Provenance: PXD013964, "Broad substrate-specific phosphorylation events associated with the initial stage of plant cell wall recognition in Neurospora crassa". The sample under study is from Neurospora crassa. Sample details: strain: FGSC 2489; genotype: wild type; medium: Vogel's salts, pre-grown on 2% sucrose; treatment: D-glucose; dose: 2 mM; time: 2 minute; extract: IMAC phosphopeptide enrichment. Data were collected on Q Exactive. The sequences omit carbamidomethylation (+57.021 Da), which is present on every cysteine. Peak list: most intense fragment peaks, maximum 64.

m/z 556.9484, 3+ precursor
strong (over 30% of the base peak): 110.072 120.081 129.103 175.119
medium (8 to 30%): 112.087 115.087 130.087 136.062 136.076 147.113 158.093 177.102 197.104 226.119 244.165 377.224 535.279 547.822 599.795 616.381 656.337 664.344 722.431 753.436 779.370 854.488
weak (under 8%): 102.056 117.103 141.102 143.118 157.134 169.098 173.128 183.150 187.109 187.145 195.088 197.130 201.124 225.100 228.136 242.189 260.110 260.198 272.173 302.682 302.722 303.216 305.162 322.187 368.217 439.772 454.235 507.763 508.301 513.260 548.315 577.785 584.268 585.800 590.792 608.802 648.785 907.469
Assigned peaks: no ion series assigned
Proposed sequence: unassigned
Measured neutral mass: 1667.823 Da